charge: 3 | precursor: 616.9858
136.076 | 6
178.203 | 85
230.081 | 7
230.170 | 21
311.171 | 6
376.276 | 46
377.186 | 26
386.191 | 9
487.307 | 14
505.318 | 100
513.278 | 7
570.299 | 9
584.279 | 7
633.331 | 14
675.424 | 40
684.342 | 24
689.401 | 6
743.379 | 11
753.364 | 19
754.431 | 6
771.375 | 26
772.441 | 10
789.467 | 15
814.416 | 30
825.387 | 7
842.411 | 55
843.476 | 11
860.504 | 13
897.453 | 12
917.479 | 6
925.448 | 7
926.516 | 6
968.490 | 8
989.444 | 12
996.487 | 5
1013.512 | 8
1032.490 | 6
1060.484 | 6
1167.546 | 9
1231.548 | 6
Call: RLNEGNSAM[Oxidation]ANGIEK[TMT6plex] [confident]
Monoisotopic mass: 1847.9363 Da; Error: -0.4 ppm; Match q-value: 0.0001; From protein: Septin-9 (Septin9, Q80UG5); Residues: 562-576; Protein's organism: Mus musculus; Residues whose order the peaks leave open: R1-E4
Assignments:
ion	m/z
cleaved tag	230.170
y1	376.276
b7-H2O++	377.186
b7++	386.191
y2-H2O	487.307
y2	505.318
b4	513.278
b5	570.299
y4	675.424
b6	684.342
a7	743.379
b7-H2O	753.364
b7	771.375
y5-NH3	772.441
y5	789.467
a8	814.416
b8-NH3	825.387
b8	842.411
y6-NH3	843.476
y6	860.504
b9-CH4SO	925.448
b9	989.444
b10-CH4SO	996.487
a10	1032.490
b10	1060.484
b12-CH4SO	1167.546
b12	1231.548

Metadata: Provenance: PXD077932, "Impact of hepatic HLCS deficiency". The sample originates from Mus musculus. The sample: run type: fraction series; material: liver; genotype: Hlcs floxed; time: 24 h fasted; tmt mix: eGFP-injected control and iCre-injected Hlcs liver knockout; fraction: 6. Protease for the digest: trypsin. Instrument: Orbitrap Fusion Lumos (fragmentation by HCD).